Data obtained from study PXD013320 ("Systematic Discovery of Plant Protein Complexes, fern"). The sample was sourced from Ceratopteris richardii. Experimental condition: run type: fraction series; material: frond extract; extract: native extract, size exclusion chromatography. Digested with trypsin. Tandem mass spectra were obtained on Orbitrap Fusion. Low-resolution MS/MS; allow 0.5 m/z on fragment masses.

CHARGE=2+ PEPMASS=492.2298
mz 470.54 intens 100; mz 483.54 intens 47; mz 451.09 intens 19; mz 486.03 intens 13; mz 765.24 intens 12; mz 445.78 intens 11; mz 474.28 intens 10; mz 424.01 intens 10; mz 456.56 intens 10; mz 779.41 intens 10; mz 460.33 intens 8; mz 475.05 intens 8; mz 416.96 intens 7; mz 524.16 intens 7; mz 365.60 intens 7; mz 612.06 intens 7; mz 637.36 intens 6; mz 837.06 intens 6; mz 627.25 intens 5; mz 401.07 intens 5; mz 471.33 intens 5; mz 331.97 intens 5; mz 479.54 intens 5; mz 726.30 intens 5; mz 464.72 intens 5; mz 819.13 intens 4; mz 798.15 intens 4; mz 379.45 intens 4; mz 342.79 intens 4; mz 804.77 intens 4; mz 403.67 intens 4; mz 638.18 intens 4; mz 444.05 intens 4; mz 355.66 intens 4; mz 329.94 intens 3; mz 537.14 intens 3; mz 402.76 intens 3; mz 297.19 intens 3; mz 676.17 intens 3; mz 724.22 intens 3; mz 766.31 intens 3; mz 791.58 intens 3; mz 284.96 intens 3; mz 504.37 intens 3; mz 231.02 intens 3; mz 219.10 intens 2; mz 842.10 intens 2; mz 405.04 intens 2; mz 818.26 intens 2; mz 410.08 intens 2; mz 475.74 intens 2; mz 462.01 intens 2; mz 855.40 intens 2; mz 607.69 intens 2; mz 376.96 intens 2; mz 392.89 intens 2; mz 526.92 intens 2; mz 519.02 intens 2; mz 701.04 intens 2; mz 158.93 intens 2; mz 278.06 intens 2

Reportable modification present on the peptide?
The answer is yes: oxidation on M2 and oxidation on M5.

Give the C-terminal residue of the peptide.
K, that is, lysine.

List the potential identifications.
AM[Oxidation]QLM[Oxidation]TEK, probability 98%

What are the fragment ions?
prec-H2O^2	483.54
y6	765.24
y7^2	456.56
b4	460.33
y4	524.16
y5	637.36
b3-NH3	329.94
y6 isotope	766.31
b2	219.10

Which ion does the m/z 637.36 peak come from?
The peak at m/z 637.36 is y5: the last 5 residues (LMTEK), charge 1+.

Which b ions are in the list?
b2 and b4.